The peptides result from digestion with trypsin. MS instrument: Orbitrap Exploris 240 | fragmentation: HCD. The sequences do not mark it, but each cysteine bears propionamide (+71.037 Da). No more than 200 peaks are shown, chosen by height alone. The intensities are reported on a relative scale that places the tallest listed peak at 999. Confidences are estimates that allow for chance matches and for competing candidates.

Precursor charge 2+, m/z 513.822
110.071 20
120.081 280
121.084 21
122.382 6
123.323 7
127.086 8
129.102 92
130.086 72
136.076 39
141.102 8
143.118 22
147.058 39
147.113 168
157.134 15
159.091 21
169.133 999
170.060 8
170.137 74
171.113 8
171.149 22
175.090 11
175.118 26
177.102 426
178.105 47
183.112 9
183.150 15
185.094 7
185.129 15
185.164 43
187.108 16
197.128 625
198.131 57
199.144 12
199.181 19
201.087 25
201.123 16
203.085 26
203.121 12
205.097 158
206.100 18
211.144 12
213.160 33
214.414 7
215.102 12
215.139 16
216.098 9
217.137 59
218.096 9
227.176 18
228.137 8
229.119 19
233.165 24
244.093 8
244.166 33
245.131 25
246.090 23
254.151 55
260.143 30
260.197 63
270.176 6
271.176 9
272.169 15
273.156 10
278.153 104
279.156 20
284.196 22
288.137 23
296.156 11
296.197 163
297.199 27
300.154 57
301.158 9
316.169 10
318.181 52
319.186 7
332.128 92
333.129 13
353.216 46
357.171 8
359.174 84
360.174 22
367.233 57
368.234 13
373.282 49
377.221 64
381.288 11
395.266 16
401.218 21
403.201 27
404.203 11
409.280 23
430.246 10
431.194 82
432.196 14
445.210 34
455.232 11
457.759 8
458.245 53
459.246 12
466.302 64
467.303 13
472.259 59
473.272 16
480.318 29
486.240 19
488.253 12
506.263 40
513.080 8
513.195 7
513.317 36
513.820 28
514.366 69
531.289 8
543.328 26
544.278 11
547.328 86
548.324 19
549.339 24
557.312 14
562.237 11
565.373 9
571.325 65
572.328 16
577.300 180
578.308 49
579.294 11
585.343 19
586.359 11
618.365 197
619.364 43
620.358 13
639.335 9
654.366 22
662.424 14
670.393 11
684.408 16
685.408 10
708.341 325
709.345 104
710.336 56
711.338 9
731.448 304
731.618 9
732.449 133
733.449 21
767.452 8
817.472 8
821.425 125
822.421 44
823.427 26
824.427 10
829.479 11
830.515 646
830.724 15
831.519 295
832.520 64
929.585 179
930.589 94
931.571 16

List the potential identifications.
PVVIACLIK
Assignment confidence: firm, 99%
Next best: none

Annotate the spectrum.
129.102 [y1-18] | 130.086 [y1-17] | 147.113 [y1] | 157.134 [int IA-28] | 169.133 [a2] | 170.137 [a2 isotope] | 171.149 [int VV-28] | 185.129 [int IA] | 185.164 [int VI-28] | 197.128 [b2] | 198.131 [b2 isotope] | 199.144 [int VV] | 199.181 [int LI-28] | 213.160 [int VI] | 218.096 [int AC-28] | 227.176 [int LI] | 246.090 [int AC] | 260.143 [int CL-28] | 260.197 [y2] | 284.196 [int VIA] | 288.137 [int CL] | 296.197 [b3] | 297.199 [b3 isotope] | 359.174 [int IAC] | 360.174 [int IAC isotope] | 373.282 [y3] | 381.288 [a4] | 401.218 [int CLI] | 409.280 [b4] | 458.245 [int VIAC] | 459.246 [int VIAC isotope] | 472.259 [int IACL] | 480.318 [b5] | 513.820 [precursor^2+] | 547.328 [y4] | 618.365 [y5] | 619.364 [y5 isotope] | 654.366 [b6] | 731.448 [y6] | 732.449 [y6 isotope] | 733.449 [y6 2nd isotope] | 767.452 [b7] | 830.515 [y7] | 831.519 [y7 isotope] | 832.520 [y7 2nd isotope] | 929.585 [y8] | 930.589 [y8 isotope]

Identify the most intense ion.
m/z 169.133 is labelled a2, which refers to the first 2 residues (PV), charge 1+, minus CO.

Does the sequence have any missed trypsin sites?
None present.

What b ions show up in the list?
b2, b3, b4, b5, b6 and b7.

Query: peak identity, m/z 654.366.
At m/z 654.366: b6, corresponding to the first 6 residues (PVVIAC), charge 1+.